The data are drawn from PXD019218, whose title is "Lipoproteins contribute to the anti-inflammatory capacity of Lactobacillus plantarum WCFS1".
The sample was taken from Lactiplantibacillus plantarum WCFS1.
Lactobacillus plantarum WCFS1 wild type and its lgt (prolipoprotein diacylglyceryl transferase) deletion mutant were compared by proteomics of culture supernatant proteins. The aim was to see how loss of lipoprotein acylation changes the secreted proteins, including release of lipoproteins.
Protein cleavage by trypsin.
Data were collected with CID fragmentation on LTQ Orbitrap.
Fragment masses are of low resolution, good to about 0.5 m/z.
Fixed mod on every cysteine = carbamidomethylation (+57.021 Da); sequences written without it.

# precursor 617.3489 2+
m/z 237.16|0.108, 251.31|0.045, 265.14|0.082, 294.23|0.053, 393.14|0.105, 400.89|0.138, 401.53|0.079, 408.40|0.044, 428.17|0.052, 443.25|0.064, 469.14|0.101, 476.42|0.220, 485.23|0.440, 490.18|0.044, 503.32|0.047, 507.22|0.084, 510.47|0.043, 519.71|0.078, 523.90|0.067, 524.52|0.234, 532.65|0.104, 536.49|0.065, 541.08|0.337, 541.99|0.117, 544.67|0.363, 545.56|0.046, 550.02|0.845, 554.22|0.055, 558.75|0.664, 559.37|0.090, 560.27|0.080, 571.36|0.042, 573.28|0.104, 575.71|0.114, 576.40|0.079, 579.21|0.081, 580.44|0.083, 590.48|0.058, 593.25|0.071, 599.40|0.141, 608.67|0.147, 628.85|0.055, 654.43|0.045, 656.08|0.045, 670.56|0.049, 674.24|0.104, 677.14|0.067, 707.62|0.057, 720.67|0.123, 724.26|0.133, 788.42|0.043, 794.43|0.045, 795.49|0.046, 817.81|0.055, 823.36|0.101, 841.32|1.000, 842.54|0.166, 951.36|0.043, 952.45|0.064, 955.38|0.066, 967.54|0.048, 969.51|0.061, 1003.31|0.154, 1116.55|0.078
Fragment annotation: y8 841.32; y9 +Q 969.51; y9^2+ 485.23; b2 +TY 265.14; b3 +Q 393.14; b4 +P 490.18; b6 +AL 674.24; b7 +N 788.42; b9 +KS 1003.31; b10 +L 1116.55; b10^2+ 558.75; y4-H2O 428.17; y8-H2O 823.36; y9-H2O 951.36; y9-NH3 952.45; a2 237.16
Leading candidate: TYQPALNKSLV - high, 99%
Formula: C56H92N14O17
Precursor mass error: +5.5 ppm
Intensity explained: 37%
Cleavages seen: 7 of 10
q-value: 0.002
Source protein: Lipoprotein, FMN-binding protein (lp_1070, F9UMN8)
Residues: 249-259
Taxon: Lactiplantibacillus plantarum
Order taken from the database: T1-Y2, A5-L6, K8-S9